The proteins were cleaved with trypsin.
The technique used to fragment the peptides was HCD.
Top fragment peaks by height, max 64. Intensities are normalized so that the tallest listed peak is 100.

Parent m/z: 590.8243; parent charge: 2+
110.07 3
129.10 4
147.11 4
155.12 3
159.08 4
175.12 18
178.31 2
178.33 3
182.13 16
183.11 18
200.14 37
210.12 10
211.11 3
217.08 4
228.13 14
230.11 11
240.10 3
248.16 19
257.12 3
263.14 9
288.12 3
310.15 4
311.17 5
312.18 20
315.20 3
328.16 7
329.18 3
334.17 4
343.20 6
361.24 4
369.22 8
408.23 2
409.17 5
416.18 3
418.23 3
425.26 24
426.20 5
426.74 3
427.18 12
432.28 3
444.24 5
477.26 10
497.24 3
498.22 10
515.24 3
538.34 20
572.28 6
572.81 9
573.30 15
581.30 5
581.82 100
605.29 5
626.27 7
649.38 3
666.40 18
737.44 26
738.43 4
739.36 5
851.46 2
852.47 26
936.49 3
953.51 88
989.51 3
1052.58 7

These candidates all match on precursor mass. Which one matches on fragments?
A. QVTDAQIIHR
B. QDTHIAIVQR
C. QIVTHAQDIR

Candidate A: QVTDAQIIHR. Matching b and y ions: 15 for A, 2 for B and 2 for C.

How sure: 99%
Marked peaks:
ion	m/z
y1	175.12
y2	312.18
y3	425.26
y4	538.34
y5	666.40
y6	737.44
y6(2+)	369.22
y7	852.47
y7(2+)	426.74
y8	953.51
y8(2+)	477.26
y9	1052.58
b2	228.13
b3	329.18
b5	515.24
y3-NH3	408.23
y5-NH3	649.38
y8-NH3	936.49
b2-H2O	210.12
b2-NH3	211.11
b3-H2O	311.17
b4-H2O	426.20
b4-NH3	427.18
b5-H2O	497.24
b5-NH3	498.22
b6-NH3	626.27
b7-NH3	739.36
b8-H2O	851.46
a2	200.14
precursor-H2O(2+)	581.82
internal TD	217.08
internal TDA	288.12
internal TDAQ	416.18
imm. H	110.07